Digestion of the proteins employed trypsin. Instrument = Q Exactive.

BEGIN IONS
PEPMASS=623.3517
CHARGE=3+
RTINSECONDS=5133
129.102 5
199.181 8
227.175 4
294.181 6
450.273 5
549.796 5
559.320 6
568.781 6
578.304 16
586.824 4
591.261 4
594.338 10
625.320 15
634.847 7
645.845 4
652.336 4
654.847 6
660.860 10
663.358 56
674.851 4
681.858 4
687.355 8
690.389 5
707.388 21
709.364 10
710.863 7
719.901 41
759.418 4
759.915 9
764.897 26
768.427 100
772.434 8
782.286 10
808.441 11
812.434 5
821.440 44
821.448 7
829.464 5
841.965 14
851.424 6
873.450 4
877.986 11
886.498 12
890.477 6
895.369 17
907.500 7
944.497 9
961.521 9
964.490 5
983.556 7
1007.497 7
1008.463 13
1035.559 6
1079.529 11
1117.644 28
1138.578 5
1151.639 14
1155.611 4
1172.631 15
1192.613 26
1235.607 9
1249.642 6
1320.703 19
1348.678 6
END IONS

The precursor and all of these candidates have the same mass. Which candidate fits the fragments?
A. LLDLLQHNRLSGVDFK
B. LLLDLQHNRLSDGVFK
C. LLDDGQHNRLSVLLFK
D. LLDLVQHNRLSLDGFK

B; LLLDLQHNRLSDGVFK. Matched b and y ions stand at 9 for A, 11 for B, 8 for C and 6 for D.

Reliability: near certain, 99%
Annotation: {"y2 +FK": 294.181, "y4 +GV": 450.273, "y6 +SD": 652.336, "y9 +NRL": 1035.559, "y10 +H": 1172.631, "y10(2+)": 586.824, "y12(2+) +LQ": 707.388, "y13(2+) +D": 764.897, "y14(2+) +L": 821.440, "y15(2+) +L": 877.986, "b2 +LL": 227.175, "y1-H2O": 129.102, "y10-NH3": 1155.611, "y10-NH3(2+)": 578.304, "y14-H2O(2+)": 812.434, "a2": 199.181}